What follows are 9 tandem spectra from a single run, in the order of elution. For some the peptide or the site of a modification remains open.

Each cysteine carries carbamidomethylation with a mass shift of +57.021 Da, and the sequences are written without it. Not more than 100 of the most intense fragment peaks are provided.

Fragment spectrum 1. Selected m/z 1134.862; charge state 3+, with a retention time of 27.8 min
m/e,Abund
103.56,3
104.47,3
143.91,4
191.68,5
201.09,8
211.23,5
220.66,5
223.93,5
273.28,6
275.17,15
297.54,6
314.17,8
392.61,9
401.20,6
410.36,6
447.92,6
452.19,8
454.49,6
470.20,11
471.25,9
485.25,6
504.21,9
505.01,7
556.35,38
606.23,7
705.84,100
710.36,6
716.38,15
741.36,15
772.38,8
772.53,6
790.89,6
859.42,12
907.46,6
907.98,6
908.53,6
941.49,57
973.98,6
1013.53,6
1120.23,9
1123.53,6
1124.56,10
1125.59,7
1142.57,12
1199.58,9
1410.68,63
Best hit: unknown
Precursor neutral mass: 3401.564 Da

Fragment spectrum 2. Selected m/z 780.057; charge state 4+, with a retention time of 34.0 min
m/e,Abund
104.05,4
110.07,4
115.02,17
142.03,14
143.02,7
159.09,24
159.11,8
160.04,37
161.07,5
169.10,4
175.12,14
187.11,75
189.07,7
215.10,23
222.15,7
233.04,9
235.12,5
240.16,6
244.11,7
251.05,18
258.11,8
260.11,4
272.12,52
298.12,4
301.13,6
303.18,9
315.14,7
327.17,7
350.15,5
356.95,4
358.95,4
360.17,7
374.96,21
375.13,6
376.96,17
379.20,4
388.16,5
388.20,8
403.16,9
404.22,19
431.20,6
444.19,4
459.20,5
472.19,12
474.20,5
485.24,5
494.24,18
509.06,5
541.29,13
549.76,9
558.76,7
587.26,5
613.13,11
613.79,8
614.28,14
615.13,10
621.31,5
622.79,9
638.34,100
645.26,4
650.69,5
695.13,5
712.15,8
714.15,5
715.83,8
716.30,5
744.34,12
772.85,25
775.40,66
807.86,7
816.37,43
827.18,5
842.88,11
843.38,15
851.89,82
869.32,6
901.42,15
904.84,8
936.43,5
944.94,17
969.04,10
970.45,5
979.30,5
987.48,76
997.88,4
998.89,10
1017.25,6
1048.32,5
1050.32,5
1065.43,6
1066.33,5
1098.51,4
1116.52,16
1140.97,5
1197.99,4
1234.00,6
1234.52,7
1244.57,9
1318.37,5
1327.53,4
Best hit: no peptide assigned
Precursor neutral mass: 3116.199 Da

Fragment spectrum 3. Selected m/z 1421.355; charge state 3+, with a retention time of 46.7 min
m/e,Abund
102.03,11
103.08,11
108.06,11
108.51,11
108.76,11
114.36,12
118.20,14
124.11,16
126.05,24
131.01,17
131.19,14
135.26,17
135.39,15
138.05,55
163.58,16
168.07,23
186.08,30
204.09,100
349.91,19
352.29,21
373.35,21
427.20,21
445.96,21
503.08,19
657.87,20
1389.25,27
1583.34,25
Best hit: no confident match
Precursor neutral mass: 4261.043 Da

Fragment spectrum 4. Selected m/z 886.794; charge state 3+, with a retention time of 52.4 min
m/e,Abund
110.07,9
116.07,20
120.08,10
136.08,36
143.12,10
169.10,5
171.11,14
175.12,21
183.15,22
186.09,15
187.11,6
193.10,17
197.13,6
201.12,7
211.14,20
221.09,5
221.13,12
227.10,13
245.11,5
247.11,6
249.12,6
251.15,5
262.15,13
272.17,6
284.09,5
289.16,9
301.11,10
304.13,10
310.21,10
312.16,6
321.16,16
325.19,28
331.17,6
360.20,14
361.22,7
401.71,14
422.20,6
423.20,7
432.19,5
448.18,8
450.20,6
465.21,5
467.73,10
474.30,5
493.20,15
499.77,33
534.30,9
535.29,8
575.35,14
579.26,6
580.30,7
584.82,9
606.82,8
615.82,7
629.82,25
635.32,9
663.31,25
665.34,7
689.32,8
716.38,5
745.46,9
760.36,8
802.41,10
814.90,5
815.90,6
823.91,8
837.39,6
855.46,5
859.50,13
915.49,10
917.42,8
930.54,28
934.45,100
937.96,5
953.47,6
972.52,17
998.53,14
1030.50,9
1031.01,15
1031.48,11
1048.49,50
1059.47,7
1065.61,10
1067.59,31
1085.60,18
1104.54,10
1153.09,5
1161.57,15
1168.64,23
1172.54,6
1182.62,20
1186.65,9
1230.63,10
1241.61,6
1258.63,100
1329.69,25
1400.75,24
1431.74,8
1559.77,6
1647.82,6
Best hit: unassigned
Precursor neutral mass: 2657.360 Da

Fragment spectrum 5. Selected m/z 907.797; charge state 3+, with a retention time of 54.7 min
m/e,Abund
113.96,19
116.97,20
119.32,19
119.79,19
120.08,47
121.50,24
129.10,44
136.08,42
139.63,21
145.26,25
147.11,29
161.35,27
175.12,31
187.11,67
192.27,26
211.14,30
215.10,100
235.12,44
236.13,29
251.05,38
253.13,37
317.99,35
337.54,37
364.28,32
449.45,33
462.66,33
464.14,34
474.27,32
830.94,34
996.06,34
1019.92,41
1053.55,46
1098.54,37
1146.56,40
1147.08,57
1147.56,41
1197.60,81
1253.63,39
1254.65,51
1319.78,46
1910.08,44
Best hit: unidentified
Precursor neutral mass: 2720.369 Da

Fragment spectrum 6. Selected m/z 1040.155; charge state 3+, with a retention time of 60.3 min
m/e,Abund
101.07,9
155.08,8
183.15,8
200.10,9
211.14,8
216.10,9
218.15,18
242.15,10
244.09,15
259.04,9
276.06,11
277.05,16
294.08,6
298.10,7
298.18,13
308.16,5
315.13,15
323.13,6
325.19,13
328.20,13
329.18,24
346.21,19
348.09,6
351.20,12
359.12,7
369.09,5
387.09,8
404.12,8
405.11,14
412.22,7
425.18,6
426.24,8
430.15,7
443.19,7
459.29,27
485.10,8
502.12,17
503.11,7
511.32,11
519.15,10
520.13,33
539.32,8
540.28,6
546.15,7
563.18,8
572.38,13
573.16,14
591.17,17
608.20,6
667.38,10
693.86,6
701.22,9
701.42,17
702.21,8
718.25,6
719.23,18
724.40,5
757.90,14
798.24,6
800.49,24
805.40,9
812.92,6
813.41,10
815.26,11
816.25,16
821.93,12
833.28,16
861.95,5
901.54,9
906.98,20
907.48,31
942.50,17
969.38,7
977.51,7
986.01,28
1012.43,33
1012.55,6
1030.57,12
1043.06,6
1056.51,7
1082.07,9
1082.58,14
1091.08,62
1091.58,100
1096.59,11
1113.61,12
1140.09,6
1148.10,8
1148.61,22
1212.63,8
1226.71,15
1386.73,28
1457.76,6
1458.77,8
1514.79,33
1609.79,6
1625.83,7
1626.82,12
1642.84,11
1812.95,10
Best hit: unidentified
Precursor neutral mass: 3117.443 Da

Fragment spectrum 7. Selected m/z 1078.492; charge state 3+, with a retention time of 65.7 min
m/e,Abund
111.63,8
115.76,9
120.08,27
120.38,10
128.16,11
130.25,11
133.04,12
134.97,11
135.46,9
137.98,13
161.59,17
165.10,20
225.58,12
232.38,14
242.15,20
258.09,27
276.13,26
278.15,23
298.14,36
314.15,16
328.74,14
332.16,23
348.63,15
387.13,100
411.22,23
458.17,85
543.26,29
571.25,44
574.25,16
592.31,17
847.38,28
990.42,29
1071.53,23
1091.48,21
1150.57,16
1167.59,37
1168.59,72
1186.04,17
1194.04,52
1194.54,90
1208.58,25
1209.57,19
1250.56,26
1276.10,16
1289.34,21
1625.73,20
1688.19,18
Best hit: unassigned
Precursor neutral mass: 3232.454 Da

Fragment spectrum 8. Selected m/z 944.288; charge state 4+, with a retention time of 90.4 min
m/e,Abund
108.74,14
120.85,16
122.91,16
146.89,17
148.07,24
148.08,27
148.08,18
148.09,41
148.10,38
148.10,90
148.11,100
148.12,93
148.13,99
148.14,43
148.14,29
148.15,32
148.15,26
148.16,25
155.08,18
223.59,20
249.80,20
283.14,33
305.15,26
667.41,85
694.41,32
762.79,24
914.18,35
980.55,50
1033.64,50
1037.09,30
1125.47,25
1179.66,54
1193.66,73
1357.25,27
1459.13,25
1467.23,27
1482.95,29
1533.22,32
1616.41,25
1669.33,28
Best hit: no confident match
Precursor neutral mass: 3773.123 Da

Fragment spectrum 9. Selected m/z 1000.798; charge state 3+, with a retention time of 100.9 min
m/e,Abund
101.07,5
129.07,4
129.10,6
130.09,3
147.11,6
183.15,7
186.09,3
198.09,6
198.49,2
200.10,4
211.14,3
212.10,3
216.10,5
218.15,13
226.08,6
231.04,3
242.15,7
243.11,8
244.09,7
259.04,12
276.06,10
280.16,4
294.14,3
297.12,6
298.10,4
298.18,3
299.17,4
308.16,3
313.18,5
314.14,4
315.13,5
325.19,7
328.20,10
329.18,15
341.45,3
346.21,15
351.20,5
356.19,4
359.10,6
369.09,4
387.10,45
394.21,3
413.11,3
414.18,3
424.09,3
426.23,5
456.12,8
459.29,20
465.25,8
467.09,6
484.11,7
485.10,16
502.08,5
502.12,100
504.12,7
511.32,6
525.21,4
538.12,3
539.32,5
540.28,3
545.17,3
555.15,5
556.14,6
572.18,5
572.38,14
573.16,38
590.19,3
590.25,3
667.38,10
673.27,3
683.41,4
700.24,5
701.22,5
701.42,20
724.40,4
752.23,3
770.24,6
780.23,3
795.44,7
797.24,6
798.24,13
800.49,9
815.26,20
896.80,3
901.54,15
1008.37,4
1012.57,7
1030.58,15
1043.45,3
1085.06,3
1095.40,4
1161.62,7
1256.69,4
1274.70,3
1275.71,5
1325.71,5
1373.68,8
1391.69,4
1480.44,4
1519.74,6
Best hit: none found
Precursor neutral mass: 2999.372 Da

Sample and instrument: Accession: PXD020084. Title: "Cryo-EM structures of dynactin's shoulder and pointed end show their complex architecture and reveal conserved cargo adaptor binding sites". The biological source of the sample is Homo sapiens. Experimental condition: run type: fraction series; material: purified dynactin complex from brain; treatment: BS3 crosslinking; dose: 1.5 mM BS3; time: 2 hours crosslinking at 4 °C; extract: peptide size exclusion crosslink enrichment; fraction: SEC fraction 10. Digest: trypsin. Acquisition instrument: Orbitrap Fusion Lumos.